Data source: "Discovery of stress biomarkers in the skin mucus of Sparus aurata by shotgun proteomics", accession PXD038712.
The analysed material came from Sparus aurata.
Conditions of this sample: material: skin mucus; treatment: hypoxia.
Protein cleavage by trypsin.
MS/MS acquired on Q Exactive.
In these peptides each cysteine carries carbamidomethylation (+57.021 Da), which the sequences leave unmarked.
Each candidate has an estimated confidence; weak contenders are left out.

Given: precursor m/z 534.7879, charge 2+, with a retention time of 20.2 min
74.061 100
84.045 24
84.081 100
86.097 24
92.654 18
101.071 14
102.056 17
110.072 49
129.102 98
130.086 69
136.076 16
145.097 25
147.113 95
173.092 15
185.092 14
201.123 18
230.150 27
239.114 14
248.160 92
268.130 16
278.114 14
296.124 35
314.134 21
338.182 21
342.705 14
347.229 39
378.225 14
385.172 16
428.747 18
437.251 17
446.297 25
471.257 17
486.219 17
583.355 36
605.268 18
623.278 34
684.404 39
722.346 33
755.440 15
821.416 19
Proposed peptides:
  [-17.0265]-QTTATHVVTK (confidence 0.99)
Formula: C46H77N13O16 | Calculated mass: 1067.5611 Da | Explained intensity: 91% | Cleavages seen: 8 of 9 | Measured neutral mass: 1067.561 Da | Residues the ladder does not order: Q1-T2
Explained peaks: imm. T (74.061); imm. K-NH3 (84.081); y1-H2O (129.102); y1 (147.113); y2 (248.160); y1-NH3 (130.086); imm. H (110.072); y6 (684.404); y3 (347.229); y5 (583.355); b3-H2O (296.124); b6 (623.278); b7 (722.346); y2-H2O (230.150); y4 (446.297); int TA-CO (145.097); a1 (84.045); b3 (314.134); int THV (338.182); b8 (821.416); b6-H2O (605.268); y8++ (428.747); int VT (201.123); b5 (486.219); int THVV (437.251); b4 (385.172); int TA (173.092); y7 (755.440); y7++ (378.225); y6++ (342.705); a2 (185.092); imm. Q (101.071); int TH (239.114)